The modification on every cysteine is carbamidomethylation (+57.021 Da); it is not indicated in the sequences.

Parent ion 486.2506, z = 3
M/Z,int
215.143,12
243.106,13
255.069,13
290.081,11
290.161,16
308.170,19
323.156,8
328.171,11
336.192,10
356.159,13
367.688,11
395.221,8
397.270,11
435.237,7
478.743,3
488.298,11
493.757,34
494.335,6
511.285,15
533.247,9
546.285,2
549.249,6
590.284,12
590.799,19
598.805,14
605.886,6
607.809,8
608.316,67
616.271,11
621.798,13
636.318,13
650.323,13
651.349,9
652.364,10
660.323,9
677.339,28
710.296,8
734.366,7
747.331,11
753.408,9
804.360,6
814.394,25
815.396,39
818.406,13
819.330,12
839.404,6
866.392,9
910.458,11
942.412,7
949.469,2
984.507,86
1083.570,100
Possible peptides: {"EIMVGIHNQCKK": "confident"}
Mods: only the fixed ones
Calculated mass: 1455.7326 Da
Precursor mass error: -1.8 ppm
Intensity explained: 36%
Cleavages seen: 6 of 11
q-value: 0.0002
Taxon: Flavobacterium johnsoniae
Measured neutral mass: 1455.730 Da
Residues whose order the peaks leave open: E1-I2, G5-I6, N8-Q9, C10-K12
Peak identities:
| m/z | ion |
|---|---|
| 435.237 | y3 |
| 677.339 | y5 |
| 814.394 | y6 |
| 984.507 | y8 |
| 1083.570 | y9 |
| 607.809 | y10^2 |
| 910.458 | y7-17 |
| 356.159 | b3-18 |
| 308.170 | int. GIH |

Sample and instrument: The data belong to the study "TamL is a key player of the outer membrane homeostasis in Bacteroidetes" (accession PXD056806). The origin of the sample is Flavobacterium johnsoniae. Sample details: medium: CYE medium. Digestion protease: trypsin. The instrument in this experiment was timsTOF Pro.